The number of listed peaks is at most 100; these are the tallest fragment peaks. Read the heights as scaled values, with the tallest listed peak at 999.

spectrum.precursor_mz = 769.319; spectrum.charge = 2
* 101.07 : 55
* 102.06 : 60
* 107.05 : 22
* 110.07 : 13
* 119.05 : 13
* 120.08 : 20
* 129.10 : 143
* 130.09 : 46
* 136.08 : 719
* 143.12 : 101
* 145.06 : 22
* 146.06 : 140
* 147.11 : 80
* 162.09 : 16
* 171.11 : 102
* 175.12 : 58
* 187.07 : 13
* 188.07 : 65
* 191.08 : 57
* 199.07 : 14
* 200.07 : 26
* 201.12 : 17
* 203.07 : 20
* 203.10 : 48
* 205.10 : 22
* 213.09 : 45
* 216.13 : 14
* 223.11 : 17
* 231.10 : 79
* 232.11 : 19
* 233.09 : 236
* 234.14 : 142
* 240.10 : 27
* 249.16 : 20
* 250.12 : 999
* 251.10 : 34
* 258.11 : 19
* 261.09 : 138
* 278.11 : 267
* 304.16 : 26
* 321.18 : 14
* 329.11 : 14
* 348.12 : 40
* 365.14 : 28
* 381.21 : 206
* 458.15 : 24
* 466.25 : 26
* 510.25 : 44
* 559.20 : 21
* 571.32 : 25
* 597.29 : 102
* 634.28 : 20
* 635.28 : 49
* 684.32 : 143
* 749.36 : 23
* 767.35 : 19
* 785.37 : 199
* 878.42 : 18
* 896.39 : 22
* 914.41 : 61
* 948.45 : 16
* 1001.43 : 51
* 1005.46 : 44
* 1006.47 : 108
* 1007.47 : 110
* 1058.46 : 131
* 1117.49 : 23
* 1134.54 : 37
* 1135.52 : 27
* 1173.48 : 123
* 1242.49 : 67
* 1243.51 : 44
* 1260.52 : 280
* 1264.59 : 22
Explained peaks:
a2 250.12
imm Y 136.08
y12 1260.52
b2 278.11
y3 381.21
y7 785.37
y1-H2O 129.10
y6 684.32
y2 234.14
b2-NH3 261.09
y10 1058.46
y11 1173.48
y5 597.29
y1 147.11
int ET 231.10
y12-H2O 1242.49
y8 914.41
imm E 102.06
y9 1001.43
int ET-CO 203.10
y1-NH3 130.09
int ET-H2O 213.09
y4 510.25
b3-NH3 348.12
b3 365.14
y8-H2O 896.39
int GS 145.06
int SD 203.07
imm F 120.08
y7-H2O 767.35
y2-H2O 216.13
Sequence: NYSDGSETSSEFSK
Confidence: 0.99
Formula: C63H92N16O29; Calculated monoisotopic mass: 1536.6216 Da; Explained intensity: 71%; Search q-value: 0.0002; Protein match: Oxysterol-binding protein-related protein 3 (OSBPL3, Q9H4L5); Residues: 318-331; Residues whose order the peaks leave open: N1-Y2

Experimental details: This one is from Homo sapiens. Conditions of this sample: material: cells; health: clear cell renal cell carcinoma; treatment: anti-HIF2A pull-down. Proteolysis: trypsin. Spectra were acquired by HCD fragmentation; the instrument was Q Exactive.